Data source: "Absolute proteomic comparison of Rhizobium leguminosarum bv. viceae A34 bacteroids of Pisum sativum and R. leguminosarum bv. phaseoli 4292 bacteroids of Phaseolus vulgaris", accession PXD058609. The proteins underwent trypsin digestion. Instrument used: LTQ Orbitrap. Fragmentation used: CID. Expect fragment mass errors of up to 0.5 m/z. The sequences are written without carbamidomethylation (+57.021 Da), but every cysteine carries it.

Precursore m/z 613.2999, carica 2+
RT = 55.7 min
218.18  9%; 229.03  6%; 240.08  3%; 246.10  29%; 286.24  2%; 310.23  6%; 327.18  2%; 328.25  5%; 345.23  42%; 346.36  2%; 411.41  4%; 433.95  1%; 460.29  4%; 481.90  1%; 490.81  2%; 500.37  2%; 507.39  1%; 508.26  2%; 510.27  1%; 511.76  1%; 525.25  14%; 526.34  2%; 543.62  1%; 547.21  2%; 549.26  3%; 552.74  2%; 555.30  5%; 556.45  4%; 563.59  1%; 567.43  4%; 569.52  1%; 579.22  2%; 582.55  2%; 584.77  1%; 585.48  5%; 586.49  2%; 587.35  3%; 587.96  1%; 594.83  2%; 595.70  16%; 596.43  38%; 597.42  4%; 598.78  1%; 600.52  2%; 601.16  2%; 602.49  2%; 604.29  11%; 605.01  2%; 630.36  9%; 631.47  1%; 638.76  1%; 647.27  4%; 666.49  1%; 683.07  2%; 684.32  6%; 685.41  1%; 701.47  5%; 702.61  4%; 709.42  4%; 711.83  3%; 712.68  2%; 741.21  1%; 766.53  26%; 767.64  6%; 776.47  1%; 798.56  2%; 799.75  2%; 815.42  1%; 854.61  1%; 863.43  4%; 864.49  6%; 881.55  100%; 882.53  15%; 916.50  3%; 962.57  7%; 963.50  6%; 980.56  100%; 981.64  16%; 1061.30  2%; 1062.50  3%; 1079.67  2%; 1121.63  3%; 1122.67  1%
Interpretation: NMVDGLANTYK [very high, 99%]
Modified residues: none
Chemical formula: C52H84N14O18S
Bonds covered: 9 of 10
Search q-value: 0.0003
From protein: Nitrogenase molybdenum-iron protein beta chain (nifK, A0A8I2KLL4)
Protein's organism: Rhizobium leguminosarum
Precursor neutral mass: 1224.585 Da
Order not fixed by the main ion series: N1-M2
Peak identities: 881.55 = y8, 980.56 = y9, 345.23 = b3, 596.43 = y5, 246.10 = b2, 766.53 = y7, 981.64 = y9 M+1, 882.53 = y8 M+1, 525.25 = y4, 604.29 = prec-H2O++, 218.18 = a2, 630.36 = b6, 962.57 = y9-H2O, 684.32 = b7-NH3, 767.64 = y7 M+1, 864.49 = y8-NH3, 229.03 = b2-NH3, 310.23 = y2, 328.25 = b3-NH3, 701.47 = b7, 863.43 = y8-H2O, 460.29 = b4, 709.42 = y6, 411.41 = y3, 597.42 = y5 M+1, 916.50 = b9, 1062.50 = b10-NH3, 526.34 = y4 M+1, 500.37 = b5-NH3, 1079.67 = b10, 327.18 = b3-H2O, 631.47 = b6 M+1, 685.41 = b7-NH3 M+1